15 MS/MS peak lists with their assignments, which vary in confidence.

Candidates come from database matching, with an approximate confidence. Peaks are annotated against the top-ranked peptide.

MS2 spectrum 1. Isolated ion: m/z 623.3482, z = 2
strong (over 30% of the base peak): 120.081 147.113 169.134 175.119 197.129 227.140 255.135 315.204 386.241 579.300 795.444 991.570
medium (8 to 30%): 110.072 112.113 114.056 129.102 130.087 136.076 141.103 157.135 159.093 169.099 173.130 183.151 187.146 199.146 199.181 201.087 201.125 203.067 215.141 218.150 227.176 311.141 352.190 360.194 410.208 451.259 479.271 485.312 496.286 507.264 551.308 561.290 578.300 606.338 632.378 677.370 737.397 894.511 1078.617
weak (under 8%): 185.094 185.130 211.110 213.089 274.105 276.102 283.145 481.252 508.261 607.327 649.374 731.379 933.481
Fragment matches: {"a2": 227.140, "b2": 255.135, "y3": 315.204, "int. PV-CO": 169.134, "y7": 795.444, "int. PV": 197.129, "y9": 991.570, "imm F": 120.081, "y4": 386.241, "y1": 147.113, "int. PVY": 360.194, "y1-H2O": 129.102, "y8": 894.511, "int. PVYF": 507.264, "y6": 632.378, "int. VYF": 410.208, "imm Y": 136.076, "a1": 112.113, "b3": 352.190, "int. PVYFVA": 677.370, "y5": 485.312, "int. AP-CO": 141.103, "int. YF": 311.141, "int. AP": 169.099, "y1-NH3": 130.087, "b4": 451.259, "y9^2": 496.286, "y2-NH3": 201.125, "y2": 218.150, "int. YF-CO": 283.145, "int. DP": 213.089, "int. DP-CO": 185.094}
Interpretation: (+26)-LDPVYFVAPAK - 0.90
Modified residues: an acetaldehyde adduct on the N-terminus
Monoisotopic mass: 1244.6805 Da
Mass error: +1.1 ppm
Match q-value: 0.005

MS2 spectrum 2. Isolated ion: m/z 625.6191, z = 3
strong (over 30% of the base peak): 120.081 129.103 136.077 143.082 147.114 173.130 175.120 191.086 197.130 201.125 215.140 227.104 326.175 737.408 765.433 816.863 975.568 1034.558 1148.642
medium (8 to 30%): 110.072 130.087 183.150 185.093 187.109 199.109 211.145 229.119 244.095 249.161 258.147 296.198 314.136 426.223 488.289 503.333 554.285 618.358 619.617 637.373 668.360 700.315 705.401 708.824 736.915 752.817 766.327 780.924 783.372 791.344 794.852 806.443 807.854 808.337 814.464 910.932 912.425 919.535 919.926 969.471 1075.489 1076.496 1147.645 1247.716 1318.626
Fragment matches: {"y1-H2O": 129.103, "a2": 215.140, "y13^2": 816.863, "imm F": 120.081, "y1": 147.114, "b3-H2O": 326.175, "y1-NH3": 130.087, "y11^2": 708.824, "parent-H2O^3": 619.617, "b5-H2O": 554.285, "y2-H2O": 258.147, "y13-H2O^2": 807.854, "y11-NH3^2": 700.315}
Interpretation: ELTDLNQEFETLQEK plus a calcium ion in place of two protons (+37.947 Da), site not determined - 0.40

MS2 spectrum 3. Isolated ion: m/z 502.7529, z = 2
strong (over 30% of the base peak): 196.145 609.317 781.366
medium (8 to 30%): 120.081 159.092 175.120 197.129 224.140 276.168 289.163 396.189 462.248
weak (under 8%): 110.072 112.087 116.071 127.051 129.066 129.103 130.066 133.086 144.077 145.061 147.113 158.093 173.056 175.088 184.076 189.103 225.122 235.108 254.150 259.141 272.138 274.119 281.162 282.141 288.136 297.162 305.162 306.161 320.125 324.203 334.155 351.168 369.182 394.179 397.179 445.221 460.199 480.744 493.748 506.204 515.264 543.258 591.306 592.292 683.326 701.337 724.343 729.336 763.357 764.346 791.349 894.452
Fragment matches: -
Interpretation: no reliable match

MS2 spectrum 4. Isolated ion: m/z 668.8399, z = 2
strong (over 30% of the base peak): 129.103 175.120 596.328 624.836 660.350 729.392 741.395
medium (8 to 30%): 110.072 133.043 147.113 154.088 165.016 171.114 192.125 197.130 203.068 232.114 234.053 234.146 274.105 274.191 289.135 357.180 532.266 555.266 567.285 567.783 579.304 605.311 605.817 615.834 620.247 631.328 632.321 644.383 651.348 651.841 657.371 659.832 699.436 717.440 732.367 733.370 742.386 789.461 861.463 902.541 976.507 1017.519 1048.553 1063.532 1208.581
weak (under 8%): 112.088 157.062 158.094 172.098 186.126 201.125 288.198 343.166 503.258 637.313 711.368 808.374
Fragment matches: {"y1": 175.120, "y8": 1048.553, "parent-H2O^2": 659.832, "y9": 1208.581, "y5": 717.440, "imm C(cam)": 133.043, "b2": 289.135, "b5": 620.247, "y2": 274.191, "imm R-NH3": 112.088, "y1-NH3": 158.094}
Interpretation: KC(cam)SEDW(ox)KLVR - 0.65

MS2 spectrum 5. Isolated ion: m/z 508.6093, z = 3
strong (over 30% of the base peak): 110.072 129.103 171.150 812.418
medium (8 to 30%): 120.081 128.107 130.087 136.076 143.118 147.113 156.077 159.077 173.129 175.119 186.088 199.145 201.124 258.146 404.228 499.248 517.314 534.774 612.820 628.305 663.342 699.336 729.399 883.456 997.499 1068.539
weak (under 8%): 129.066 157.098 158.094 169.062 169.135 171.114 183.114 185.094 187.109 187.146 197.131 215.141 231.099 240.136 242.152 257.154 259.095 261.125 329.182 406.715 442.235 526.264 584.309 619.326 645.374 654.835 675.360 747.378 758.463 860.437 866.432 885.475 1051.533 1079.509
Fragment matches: {"a2": 171.150, "int. GV-CO": 129.103, "imm H": 110.072, "y6": 812.418, "y5": 699.336, "b2": 199.145, "y9": 1068.539, "imm Y": 136.076, "y8": 997.499, "y7": 883.456, "int. VT-CO": 173.129, "y1": 156.077, "int. VTG": 258.146, "y9^2": 534.774, "int. TG": 159.077, "y12^2": 663.342, "int. AN": 186.088, "int. VA-CO": 143.118, "y8^2": 499.248, "int. VT": 201.124, "y11^2": 612.820, "y4": 628.305, "y6^2": 406.715, "int. VTG-H2O": 240.136, "y12-NH3^2": 654.835, "y10^2": 584.309, "int. AN-CO": 158.094, "int. VA": 171.114, "y9-NH3^2": 526.264, "int. GV": 157.098, "int. TGVA": 329.182, "y7-NH3": 866.432, "y7^2": 442.235, "int. VT-H2O": 183.114}
Interpretation: VVTGVANALAH(ox)RYH - 0.70

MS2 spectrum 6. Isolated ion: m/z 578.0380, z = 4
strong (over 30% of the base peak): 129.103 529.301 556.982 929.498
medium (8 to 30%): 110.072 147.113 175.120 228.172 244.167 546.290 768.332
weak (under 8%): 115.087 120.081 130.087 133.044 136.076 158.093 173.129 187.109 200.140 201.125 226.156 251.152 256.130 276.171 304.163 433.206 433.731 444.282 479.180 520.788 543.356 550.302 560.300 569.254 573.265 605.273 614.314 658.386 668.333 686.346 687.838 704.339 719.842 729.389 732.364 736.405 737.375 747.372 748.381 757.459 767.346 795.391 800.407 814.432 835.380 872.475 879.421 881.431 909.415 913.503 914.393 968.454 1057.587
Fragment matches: {"y1": 175.120, "y4": 546.290, "y2": 304.163, "y11^2": 719.842, "y3": 433.206, "b2": 200.140, "y11-CH4SO^2": 687.838, "y1-NH3": 158.093}
Interpretation: AKTQINSQLRPM(diox)M(ox)SELEER - 0.30

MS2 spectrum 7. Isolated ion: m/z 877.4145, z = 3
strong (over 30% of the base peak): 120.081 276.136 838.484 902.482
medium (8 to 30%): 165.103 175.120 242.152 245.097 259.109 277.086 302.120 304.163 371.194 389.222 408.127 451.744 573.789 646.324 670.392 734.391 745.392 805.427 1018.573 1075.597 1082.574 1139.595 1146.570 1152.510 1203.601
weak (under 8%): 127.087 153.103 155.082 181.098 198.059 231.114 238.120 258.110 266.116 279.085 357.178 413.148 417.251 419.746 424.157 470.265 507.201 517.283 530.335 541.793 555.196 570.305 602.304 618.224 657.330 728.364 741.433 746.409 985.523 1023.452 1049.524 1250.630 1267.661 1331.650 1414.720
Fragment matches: {"imm F": 120.081, "b2": 276.136, "y11": 1203.601, "y1": 175.120, "y10": 1146.570, "y10^2": 573.789, "b2-NH3": 259.109, "b3": 389.222, "b5": 646.324, "b6": 745.392, "int. M(ox)ME": 408.127, "b9": 1152.510, "y2": 304.163, "int. LQE": 371.194, "y9": 1049.524, "y11^2": 602.304, "int. QEV": 357.178, "y4": 530.335, "b4": 517.283, "y3": 417.251, "y12": 1331.650, "int. M(ox)MEF": 555.196, "b6-NH3": 728.364, "y12-H2O^2": 657.330, "int. LQEV": 470.265, "int. EVM(ox)M": 507.201}
Interpretation: FQLQEVM(ox)MEFQGPMPAGM(diox)LIER - 0.35 or FQLQEVMM(ox)EFQGPM(diox)PAGMLIER - 0.30 or FQLQEVM(ox)MEFQGPM(diox)PAGMLIER - 0.20
These differ only in where the modification sits.

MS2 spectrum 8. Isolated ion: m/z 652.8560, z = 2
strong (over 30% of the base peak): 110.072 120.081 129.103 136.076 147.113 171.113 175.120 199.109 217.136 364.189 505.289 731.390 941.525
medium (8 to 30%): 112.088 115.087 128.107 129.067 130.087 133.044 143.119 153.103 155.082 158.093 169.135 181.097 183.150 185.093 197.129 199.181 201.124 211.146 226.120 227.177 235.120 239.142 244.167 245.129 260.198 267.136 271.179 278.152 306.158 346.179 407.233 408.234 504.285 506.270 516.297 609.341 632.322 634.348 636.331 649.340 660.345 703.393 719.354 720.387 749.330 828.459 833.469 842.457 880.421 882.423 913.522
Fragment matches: {"imm F": 120.081, "y3": 364.189, "imm H": 110.072, "b9": 941.525, "b7": 731.390, "int. PTQPHA": 632.322, "y2": 267.136, "b2": 197.129, "int. PHAPI": 516.297, "a2": 169.135, "int. PHA": 306.158, "a7": 703.393, "b6": 660.345, "y3-H2O": 346.179, "b5-NH3": 506.270}
Interpretation: VPTQPHAPIPTF - 0.65

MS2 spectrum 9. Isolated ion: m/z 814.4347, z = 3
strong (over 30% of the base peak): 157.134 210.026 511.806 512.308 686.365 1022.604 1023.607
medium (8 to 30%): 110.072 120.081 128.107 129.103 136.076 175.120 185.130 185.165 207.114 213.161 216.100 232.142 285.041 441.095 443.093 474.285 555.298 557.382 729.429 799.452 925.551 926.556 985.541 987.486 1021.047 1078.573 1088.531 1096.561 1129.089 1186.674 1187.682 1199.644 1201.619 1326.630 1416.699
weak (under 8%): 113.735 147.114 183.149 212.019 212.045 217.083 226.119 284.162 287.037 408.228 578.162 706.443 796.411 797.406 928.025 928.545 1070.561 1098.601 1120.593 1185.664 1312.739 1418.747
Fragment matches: {"a2": 157.134, "y5": 686.365, "b2": 185.130, "y1": 175.120, "y3": 474.285, "y19^2": 1129.089, "b13-NH3": 1326.630, "y9": 1199.644, "y18^2": 1078.573, "y6": 799.452, "y17^2": 1021.047, "y16^2": 985.541, "y10": 1312.739, "y15^2": 928.025, "y8": 1098.601, "y19-NH3^2": 1120.593}
Interpretation: ALTDADNSVNKLTNK(cam)LPDLWR - 0.70

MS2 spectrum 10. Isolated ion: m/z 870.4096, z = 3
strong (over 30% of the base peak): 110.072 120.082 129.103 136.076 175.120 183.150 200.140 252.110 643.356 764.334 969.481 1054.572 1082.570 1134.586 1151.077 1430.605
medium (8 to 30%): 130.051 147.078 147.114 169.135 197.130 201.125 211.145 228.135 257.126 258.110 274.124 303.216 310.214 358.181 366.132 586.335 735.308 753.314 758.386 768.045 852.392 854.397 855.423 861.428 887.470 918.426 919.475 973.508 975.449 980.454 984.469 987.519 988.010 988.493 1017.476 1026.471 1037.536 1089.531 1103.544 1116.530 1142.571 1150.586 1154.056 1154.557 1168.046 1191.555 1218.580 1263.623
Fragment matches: {"imm Y": 136.076, "b9": 1082.570, "a9": 1054.572, "a2": 200.140, "y12": 1430.605, "b8": 969.481, "y1": 147.078, "b20^2": 1168.046, "y2-NH3": 258.110, "y20^2": 1191.555, "y2-H2O": 257.126, "b2": 228.135, "y1-NH3": 130.051}
Interpretation: NLENIRDNLPPGC(cam)YNTQALEQQ with a sodium ion in place of a proton (+21.982 Da) (unlocalised) - 0.40

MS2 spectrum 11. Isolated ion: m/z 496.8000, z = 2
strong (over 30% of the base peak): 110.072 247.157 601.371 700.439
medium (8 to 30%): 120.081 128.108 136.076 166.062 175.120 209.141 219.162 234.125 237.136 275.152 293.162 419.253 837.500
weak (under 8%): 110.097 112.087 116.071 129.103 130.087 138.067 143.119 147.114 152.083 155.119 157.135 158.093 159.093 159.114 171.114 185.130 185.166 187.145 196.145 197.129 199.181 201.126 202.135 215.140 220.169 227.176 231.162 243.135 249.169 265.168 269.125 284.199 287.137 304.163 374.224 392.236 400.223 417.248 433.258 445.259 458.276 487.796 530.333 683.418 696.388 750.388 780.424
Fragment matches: {"y6": 700.439, "y5": 601.371, "imm H": 110.072, "y1": 175.120, "b2-H2O": 275.152, "a1": 128.108, "y7^2": 419.253, "b2": 293.162, "int. HV-CO": 209.141, "int. HV": 237.136, "y7": 837.500, "y4": 530.333, "a2": 265.168, "y3-NH3": 400.223, "parent-H2O^2": 487.796, "y3": 417.248, "int. VAI": 284.199, "y2-NH3": 287.137, "y1-NH3": 158.093, "int. LE": 243.135, "b3-H2O": 374.224, "int. AI": 185.130, "b4-H2O": 445.259, "int. LE-CO": 215.140, "int. VA-CO": 143.119, "int. VA": 171.114, "imm R-NH3": 112.087, "b3": 392.236, "int. AI-CO": 157.135, "y6-NH3": 683.418, "int. IL-CO": 199.181, "y2": 304.163, "int. IL": 227.176}
Interpretation: (ac)-LHVAILER - 0.90
Modified residues: acetylation on the N-terminus
Monoisotopic mass: 991.5815 Da
Mass error: +4.0 ppm
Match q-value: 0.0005

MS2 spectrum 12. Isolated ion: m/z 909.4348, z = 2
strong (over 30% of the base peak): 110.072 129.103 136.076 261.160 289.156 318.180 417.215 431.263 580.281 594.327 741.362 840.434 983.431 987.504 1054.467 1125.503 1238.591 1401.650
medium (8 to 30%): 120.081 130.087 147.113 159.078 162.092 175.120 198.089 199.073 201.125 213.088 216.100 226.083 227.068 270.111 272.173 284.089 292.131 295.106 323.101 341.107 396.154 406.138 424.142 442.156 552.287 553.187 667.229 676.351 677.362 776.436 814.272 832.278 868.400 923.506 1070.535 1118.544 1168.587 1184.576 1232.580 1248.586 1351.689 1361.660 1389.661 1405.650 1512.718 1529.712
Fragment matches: {"b3": 417.215, "a2": 261.160, "y10": 1125.503, "y9": 1054.467, "b2": 289.156, "y11": 1238.591, "b4": 580.281, "imm Y": 136.076, "y12": 1401.650, "y8": 983.431, "y13": 1529.712, "y7": 868.400, "imm F": 120.081, "y1": 175.120, "y2": 272.173, "int. YQ": 292.131, "a4": 552.287}
Interpretation: (+26)-VYQYLAADC(cam)TSTFPR - 0.85
Modified residues: an acetaldehyde adduct on the N-terminus and carbamidomethylation on C9
Monoisotopic mass: 1816.8454 Da
Mass error: +5.3 ppm
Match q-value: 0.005

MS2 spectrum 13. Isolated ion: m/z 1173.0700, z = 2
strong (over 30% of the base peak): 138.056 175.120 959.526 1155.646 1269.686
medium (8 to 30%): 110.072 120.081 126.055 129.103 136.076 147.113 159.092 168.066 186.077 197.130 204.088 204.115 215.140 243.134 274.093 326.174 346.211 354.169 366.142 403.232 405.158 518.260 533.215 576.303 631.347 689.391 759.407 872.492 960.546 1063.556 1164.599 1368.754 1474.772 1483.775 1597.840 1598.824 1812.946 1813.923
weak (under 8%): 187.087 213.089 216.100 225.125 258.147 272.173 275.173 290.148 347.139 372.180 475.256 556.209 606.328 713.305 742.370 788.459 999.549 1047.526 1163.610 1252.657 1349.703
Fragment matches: {"y10": 1155.646, "y11": 1269.686, "y8": 959.526, "y1": 175.120, "y6": 759.407, "b2": 405.158, "y3": 403.232, "y12": 1368.754, "y14": 1597.840, "y7": 872.492, "imm W": 159.092, "y4": 518.260, "y5": 631.347, "y13": 1483.775, "b3": 533.215, "int. PV": 197.130, "y6-NH3": 742.370, "int. QS": 216.100, "y11-NH3": 1252.657, "int. W(diox)Q": 347.139, "y2": 290.148}
Interpretation: WW(diox)QSQNDVNPVSLQLDLDR - 0.75 or W(diox)WQSQNDVNPVSLQLDLDR - 0.15
These differ only in where the modification sits.

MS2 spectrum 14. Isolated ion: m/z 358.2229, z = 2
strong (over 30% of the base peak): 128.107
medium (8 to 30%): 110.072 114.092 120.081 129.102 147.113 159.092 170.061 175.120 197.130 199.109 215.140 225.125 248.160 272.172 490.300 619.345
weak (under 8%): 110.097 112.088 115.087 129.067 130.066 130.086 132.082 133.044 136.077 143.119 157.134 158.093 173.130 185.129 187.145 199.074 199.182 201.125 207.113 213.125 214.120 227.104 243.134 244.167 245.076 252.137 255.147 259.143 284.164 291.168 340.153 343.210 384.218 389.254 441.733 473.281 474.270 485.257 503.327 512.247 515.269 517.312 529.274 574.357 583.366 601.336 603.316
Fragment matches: {"a1": 114.092, "y1-H2O": 129.102, "y1": 147.113, "y2": 248.160, "a2": 185.129, "y1-NH3": 130.086, "y5": 503.327, "y6": 574.357, "b2": 213.125, "b3": 284.164}
Interpretation: (ac)-VAAALTK - 0.40

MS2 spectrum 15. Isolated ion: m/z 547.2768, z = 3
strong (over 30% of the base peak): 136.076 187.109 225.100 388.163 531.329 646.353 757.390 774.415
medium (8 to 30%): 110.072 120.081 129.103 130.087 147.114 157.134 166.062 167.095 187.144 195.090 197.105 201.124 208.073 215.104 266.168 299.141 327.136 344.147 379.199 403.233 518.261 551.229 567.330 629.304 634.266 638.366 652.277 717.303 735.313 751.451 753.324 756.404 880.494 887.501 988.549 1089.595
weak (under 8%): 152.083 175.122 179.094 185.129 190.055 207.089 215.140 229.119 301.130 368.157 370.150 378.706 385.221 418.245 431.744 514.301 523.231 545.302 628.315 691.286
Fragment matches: {"b2": 225.100, "y6": 774.415, "y4": 531.329, "y5": 646.353, "b3": 388.163, "imm Y": 136.076, "y6-NH3": 757.390, "b6-H2O": 735.313, "b5-H2O": 634.266, "int. YY-CO": 299.141, "imm H": 110.072, "y7": 887.501, "b4": 551.229, "a2": 197.105, "y9": 1089.595, "y1-H2O": 129.103, "y6-NH3^2": 379.199, "b6": 753.324, "y8": 988.549, "y1": 147.114, "y6-H2O": 756.404, "b5": 652.277, "y1-NH3": 130.087, "int. TI-CO": 187.144, "int. YY": 327.136, "int. DL-CO": 201.124, "y4^2": 266.168, "int. TI": 215.140, "y4-NH3": 514.301, "y3": 418.245, "int. HY": 301.130, "y6-H2O^2": 378.706, "int. DLR": 385.221, "b2-H2O": 207.089, "int. DL": 229.119, "b3-H2O": 370.150, "a4": 523.231, "b6-H2O^2": 368.157, "y9^2": 545.302}
Interpretation: SHYYTTIQDLRDK - 0.99
Modified residues: none
Monoisotopic mass: 1638.8002 Da
Mass error: +5.1 ppm
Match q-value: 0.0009

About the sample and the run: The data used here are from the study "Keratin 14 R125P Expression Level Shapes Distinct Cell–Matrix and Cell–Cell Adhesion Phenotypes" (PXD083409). Organism(s): Homo sapiens. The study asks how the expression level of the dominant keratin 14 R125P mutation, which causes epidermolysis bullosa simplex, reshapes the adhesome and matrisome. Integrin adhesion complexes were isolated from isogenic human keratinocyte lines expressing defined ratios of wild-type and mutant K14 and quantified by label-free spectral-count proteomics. Digest: trypsin. The mass spectrometer was Q Exactive HF.